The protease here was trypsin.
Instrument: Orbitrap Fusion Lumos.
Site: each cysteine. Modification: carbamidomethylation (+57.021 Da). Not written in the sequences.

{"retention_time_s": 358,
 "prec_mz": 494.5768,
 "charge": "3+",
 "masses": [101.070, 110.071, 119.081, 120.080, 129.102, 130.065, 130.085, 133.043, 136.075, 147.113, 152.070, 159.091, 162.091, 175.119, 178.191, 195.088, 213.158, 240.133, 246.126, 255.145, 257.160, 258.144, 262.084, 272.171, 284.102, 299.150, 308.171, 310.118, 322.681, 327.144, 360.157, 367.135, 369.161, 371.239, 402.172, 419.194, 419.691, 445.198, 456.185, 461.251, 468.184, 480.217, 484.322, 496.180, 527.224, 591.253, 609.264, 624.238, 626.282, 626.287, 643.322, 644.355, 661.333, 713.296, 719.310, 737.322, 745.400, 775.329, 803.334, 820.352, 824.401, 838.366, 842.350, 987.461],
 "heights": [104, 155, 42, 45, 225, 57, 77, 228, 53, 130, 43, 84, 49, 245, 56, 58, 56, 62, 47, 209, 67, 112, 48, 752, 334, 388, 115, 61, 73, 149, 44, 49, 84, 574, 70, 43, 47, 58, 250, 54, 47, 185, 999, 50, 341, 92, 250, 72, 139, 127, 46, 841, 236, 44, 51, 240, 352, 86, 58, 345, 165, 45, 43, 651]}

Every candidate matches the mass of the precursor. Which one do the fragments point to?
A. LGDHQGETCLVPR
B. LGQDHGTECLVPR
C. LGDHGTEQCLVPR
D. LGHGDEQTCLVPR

D, peptide LGHGDEQTCLVPR.

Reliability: 0.99
Peak annotations:
175.119: y1
272.171: y2
371.239: y3
484.322: y4
644.355: y5
322.681: y5²⁺
745.400: y6
308.171: b3
480.217: b5
609.264: b6
737.322: b7
369.161: b7²⁺
838.366: b8
419.691: b8²⁺
255.145: y2-NH3
591.253: b6-H2O
719.310: b7-H2O
360.157: b7-H2O²⁺
820.352: b8-H2O
195.088: int(GH)
213.158: int(LV)
262.084: int(TC)
367.135: int(GHGD)
101.070: imm. Q
110.071: imm. H
133.043: imm. C(cam)